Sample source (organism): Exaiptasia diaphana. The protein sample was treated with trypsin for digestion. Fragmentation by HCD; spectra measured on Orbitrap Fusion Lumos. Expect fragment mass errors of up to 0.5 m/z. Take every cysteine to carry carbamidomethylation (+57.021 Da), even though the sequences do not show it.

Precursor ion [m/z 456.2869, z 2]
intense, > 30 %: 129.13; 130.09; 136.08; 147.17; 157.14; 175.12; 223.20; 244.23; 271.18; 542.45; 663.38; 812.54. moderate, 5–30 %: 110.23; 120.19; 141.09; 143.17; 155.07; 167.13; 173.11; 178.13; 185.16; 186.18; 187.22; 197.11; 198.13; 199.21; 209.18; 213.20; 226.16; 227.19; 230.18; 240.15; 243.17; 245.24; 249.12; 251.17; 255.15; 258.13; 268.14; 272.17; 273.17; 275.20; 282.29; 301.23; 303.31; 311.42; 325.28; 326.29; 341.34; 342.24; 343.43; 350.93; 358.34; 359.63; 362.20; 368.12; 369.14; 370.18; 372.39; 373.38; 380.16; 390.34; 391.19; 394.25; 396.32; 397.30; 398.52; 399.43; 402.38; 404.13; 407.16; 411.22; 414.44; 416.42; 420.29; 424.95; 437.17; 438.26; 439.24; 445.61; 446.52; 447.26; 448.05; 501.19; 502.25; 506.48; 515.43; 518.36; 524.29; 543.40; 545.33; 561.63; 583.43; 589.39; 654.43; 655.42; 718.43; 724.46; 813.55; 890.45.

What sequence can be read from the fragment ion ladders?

Since the precursor at m/z 456.2869 has charge 2+, its neutral mass is 910.559 Da.

Take water plus a proton (19.018) as the start and read the y series from the C-terminus:
y1 147.17: +128.15 = K/Q
y2 275.20: +128.03 = K/Q
y(n) 542.45: +267.25 = a gap of unknown composition
y(n) 812.54: +270.09 = possibly N + R (order not shown)
Taking the last y ion from MH+ leaves 99.03 = V

b ions in order from the N-terminus, measured from a proton (1.007):
b(n) 157.14: +156.13 = possibly R, or G + V (order not shown)
b(n) 271.18: +114.04 = N
b(n) 370.18: +99.00 = V
b(n) 524.29: +154.11 = possibly G + P (order not shown)
Gap from the last b ion to MH+ - H2O: 369.27 = a gap of unknown composition

b 157.14 plus y 812.54 differs from the neutral mass plus two protons by 57.11 = G
b 524.29 plus y 275.20 differs from the neutral mass plus two protons by 113.08 = L/I

That gives VGNV[154.11]L(K/Q)(K/Q); these steps do not settle the rest. L is written for L/I.

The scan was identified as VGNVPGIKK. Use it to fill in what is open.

154.11 = PG (calculated 154.074)
Whole peptide: calculated 910.560 Da, measured 910.559.

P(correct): 99%
Labelled peaks: a2 at 129.13, y5 at 542.45, b3 at 271.18, b2 at 157.14, y1 at 147.17, y4 2+ at 223.20, y8 at 812.54, y5 isotope at 543.40, b4 at 370.18, y8 isotope at 813.55, p-H2O 2+ at 447.26, y2 at 275.20, b6 at 524.29, a3 at 243.17